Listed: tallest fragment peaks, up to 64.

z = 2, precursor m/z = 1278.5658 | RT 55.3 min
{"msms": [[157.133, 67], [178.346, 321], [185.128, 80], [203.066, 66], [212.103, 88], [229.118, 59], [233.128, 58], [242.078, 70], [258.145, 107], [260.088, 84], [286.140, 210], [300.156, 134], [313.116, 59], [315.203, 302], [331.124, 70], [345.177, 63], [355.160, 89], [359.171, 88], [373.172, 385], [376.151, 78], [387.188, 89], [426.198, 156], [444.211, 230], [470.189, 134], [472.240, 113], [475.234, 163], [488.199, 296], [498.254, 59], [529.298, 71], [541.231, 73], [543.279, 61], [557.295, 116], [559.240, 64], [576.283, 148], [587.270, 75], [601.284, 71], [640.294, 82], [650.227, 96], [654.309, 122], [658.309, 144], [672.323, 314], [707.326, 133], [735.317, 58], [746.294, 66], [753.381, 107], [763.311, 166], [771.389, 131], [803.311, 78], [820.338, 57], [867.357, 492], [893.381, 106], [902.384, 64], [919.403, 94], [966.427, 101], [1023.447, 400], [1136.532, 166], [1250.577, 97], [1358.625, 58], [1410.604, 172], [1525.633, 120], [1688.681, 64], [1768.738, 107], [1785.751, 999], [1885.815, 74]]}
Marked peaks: y3 at 315.203, y4 at 475.234, y5 at 576.283, y6 at 707.326, y7 at 867.357, y8 at 966.427, y9 at 1023.447, y10 at 1136.532, y11 at 1250.577, y12 at 1410.604, y13 at 1525.633, y13++ at 763.311, y14 at 1688.681, y15 at 1785.751, y15++ at 893.381, b2 at 185.128, b3 at 300.156, b4 at 387.188, b5 at 444.211, b6 at 557.295, b7 at 672.323, b8 at 771.389, y15-NH3 at 1768.738, b5-H2O at 426.198, b7-H2O at 654.309, b8-H2O at 753.381, a2 at 157.133, a6 at 529.298, int. DS at 203.066, int. LD at 229.118, int. DSG-H2O at 242.078, int. SGL at 258.145, int. DSG at 260.088, int. GLD at 286.140, int. LDSG at 373.172, int. PYD at 376.151, int. PYDC[+57.0215]N at 650.227
Suggested sequence: ALDSGLDVPYDC[+57.0215]NLGVC[+57.0215]MTC[+57.0215]PAK
Est. probability: 0.99
Modifications: carbamidomethylation on C12, carbamidomethylation on C17 and carbamidomethylation on C20; Elemental formula: C106H170N28O37S4; Theoretical neutral mass: 2555.1165 Da; Matched intensity: 72%; Bond coverage: 19 of 22; Precursor neutral mass: 2555.117 Da; Residues whose order the peaks leave open: A1-L2, P21-K23

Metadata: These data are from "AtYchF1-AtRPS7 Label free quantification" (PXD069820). Sample source (organism): Arabidopsis thaliana. Digested with trypsin. Peptides were fragmented with HCD and the spectra were recorded on Orbitrap Fusion Lumos.